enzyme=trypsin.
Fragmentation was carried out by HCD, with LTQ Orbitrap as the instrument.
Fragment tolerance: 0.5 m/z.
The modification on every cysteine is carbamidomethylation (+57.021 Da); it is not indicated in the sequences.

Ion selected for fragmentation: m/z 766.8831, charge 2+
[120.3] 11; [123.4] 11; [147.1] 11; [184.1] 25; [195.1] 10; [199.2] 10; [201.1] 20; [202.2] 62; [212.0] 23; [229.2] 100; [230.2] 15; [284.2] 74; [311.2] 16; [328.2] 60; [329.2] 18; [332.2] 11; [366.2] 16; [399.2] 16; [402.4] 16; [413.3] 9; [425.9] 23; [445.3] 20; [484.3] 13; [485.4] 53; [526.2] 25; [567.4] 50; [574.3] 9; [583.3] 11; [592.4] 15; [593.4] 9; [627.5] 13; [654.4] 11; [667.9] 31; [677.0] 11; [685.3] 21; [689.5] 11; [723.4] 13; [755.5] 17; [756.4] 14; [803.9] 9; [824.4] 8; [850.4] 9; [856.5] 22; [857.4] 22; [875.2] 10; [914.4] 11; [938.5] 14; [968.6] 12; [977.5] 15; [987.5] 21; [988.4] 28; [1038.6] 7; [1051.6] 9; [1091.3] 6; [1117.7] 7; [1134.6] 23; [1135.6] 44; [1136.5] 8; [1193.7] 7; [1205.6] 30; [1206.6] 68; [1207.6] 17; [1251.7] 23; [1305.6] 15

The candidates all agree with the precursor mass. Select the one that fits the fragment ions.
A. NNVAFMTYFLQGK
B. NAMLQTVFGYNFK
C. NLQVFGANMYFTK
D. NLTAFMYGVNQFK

A

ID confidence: 0.99
Peak annotations: y1 at 147.1, y3 at 332.2, y4 at 445.3, y5 at 592.4, y6 at 755.5, y7 at 856.5, y8 at 987.5, y9 at 1134.6, y10 at 1205.6, b2 at 229.2, b3 at 328.2, b4 at 399.2, y5-H2O at 574.3, y8-H2O++ at 485.4, y9-NH3 at 1117.7, b2-NH3 at 212.0, b3-NH3 at 311.2, a2 at 201.1